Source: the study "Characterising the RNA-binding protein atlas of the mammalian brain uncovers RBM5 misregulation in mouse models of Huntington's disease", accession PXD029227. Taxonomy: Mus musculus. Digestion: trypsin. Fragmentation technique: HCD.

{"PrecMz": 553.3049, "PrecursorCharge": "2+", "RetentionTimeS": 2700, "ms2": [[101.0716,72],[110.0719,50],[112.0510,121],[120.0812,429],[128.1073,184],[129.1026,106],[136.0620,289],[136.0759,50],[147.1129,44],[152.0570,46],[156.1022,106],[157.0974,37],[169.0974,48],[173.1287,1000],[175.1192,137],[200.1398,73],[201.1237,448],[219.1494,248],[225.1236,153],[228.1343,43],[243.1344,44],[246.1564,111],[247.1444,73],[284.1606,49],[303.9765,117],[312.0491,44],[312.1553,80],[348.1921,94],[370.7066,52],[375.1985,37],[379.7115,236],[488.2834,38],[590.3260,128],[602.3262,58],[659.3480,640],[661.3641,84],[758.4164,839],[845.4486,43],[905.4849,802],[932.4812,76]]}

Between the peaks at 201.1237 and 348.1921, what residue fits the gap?
The peaks are 147.0684 apart, matching phenylalanine (F) with residue mass 147.0684.

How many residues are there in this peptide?
Residue count: 10.

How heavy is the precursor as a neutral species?
By the relation M = (m/z − 1.00728) × 2, M is 1104.595 Da.

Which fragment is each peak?
y1 175.12, y2 246.16, y3 375.20, y4 488.28, y5 602.33, y6 659.35, y7 758.42, y7^2 379.71, y8 905.48, b2 201.12, b3 348.19, y7-18^2 370.71, a2 173.13, VG-28 internal 129.10, VG internal 157.10, NL-28 internal 200.14, VF-28 internal 219.15, LE-18 internal 225.12, NL internal 228.13, LE internal 243.13, VF internal 247.14, immonium F 120.08

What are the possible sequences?
TVFVGNLEAR
Estimated confidence: 99%

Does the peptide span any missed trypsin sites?
None were missed.